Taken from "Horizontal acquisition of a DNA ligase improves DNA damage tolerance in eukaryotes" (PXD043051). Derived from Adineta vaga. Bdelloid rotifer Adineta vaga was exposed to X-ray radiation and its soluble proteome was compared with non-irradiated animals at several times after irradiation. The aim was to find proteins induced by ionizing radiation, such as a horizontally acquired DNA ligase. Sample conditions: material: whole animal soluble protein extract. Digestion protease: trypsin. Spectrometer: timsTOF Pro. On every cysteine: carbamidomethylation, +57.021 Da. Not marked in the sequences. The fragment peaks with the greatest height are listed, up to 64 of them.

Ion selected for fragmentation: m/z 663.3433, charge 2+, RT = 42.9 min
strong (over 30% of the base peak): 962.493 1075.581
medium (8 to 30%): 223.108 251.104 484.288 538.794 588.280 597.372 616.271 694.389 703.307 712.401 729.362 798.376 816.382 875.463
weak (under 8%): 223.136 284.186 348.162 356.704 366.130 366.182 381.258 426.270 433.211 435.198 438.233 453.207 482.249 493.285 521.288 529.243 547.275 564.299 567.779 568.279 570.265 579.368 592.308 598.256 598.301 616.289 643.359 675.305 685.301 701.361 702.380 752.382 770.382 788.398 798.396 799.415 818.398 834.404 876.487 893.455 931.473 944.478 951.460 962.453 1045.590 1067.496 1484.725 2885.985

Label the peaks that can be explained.
484.288,y4
597.372,y5
712.401,y6
356.704,y6++
875.463,y7
438.233,y7++
962.493,y8
1075.581,y9
251.104,b2
579.368,y5-H2O
694.389,y6-H2O
944.478,y8-H2O
433.211,b4-H2O
223.108,a2
366.130,internal SYD
453.207,internal DLHS
529.243,internal YDLH

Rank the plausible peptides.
{"SYISYDLHSIK": "almost certain, 99%"}

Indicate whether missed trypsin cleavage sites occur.
Zero missed sites.

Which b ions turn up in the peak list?
b2.

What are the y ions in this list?
y4, y5, y6, y7, y8 and y9.

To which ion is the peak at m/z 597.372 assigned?
m/z 597.372 is identified as y5, representing the last 5 residues (LHSIK), charge 1+.